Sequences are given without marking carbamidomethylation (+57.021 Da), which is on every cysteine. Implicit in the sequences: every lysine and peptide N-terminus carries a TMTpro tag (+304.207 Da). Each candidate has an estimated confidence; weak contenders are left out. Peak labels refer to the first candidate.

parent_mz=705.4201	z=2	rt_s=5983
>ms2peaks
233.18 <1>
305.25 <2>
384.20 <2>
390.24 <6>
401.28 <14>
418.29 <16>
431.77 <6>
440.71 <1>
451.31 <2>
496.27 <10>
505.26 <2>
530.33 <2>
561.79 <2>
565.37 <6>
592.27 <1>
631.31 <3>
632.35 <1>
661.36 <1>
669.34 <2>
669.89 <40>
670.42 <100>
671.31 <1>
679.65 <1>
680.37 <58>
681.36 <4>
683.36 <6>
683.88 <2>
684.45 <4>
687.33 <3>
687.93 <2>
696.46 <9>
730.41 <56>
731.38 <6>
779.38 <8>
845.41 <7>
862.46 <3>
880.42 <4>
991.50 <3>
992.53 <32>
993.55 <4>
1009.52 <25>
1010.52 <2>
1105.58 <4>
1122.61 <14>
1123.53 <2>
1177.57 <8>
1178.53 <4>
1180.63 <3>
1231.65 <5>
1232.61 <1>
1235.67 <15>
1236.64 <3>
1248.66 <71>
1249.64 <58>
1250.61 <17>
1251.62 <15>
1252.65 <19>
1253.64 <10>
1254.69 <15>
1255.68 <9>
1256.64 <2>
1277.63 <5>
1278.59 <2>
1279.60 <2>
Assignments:
y3 +LIR: 401.28
y5 +TE: 631.31
y6 +V: 730.41
y7 +D: 845.41
y8 +F: 992.53
b1 +L: 418.29
b2 +F: 565.37
b3 +D: 680.37
b4 +V: 779.38
b5 +T: 880.42
b6 +E: 1009.52
b7 +L: 1122.61
b8 +I: 1235.67
b5-H2O: 862.46
b6-H2O: 991.50
b7-NH3: 1105.58
a1: 390.24
prec-H2O++: 696.46
y5 isotope: 632.35
b3 isotope: 681.36
y6 isotope: 731.38
y8 isotope: 993.55
b6 isotope: 1010.52
b7 isotope: 1123.53
b8 isotope: 1236.64
Peptide candidates:
* LFDVTELIR (99%)
PTMs: only the fixed ones; Explained intensity: 41%; Bond coverage: 8 of 8; Observed mass: 1408.826 Da; Order not shown by the fragments: none

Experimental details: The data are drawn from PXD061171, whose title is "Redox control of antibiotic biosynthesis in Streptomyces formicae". Sample from Streptomyces formicae. The proteins had been digested by trypsin. Fragmentation: CID; instrument: Orbitrap Eclipse. The fragment scans are low resolution (about ±0.5 m/z).